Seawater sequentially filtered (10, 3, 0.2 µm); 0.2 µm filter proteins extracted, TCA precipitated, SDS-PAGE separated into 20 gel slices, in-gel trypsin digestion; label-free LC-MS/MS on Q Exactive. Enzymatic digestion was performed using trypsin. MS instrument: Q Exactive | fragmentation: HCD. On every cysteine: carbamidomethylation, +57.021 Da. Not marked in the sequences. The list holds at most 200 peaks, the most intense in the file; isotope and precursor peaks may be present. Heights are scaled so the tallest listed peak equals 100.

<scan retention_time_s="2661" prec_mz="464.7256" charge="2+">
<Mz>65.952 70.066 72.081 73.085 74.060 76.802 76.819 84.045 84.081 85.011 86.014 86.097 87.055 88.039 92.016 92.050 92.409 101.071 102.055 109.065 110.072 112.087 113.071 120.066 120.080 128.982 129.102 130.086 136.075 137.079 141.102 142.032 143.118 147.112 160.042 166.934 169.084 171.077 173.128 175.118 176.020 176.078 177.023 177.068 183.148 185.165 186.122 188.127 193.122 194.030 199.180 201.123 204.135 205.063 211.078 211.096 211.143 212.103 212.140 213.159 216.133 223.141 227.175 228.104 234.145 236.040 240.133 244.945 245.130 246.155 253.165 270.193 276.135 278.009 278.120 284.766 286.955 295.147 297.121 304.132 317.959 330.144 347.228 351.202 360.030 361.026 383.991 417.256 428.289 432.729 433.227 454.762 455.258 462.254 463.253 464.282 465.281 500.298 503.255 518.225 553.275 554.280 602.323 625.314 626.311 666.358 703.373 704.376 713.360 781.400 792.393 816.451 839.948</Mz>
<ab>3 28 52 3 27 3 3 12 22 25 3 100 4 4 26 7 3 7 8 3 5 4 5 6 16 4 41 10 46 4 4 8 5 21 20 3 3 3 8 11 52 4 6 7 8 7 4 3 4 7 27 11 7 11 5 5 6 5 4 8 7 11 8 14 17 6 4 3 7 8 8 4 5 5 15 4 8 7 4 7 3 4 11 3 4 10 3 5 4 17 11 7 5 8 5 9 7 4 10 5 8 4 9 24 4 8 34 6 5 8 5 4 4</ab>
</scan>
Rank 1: M[+15.9949]GVYDISK
How sure: 99%
Molecular formula: C40H65N9O14S
Calculated mass: 927.4372 Da
Matched intensity: 36%
Observed mass: 927.437 Da
Annotated peaks: y1 147.112 | y2 234.145 | y3 347.228 | y4 462.254 | y5 625.314 | y7 781.400 | b2 205.063 | b3 304.132 | y1-H2O 129.102 | y1-NH3 130.086 | y2-H2O 216.133 | b3-CH4SO 240.133 | b5-CH4SO 518.225 | a2 177.068 | a3 276.135 | immonium V 72.081 | immonium K-NH3 84.081 | immonium L/I 86.097 | immonium D 88.039 | immonium Y 136.075 | immonium V M+1 73.085 | immonium Y M+1 137.079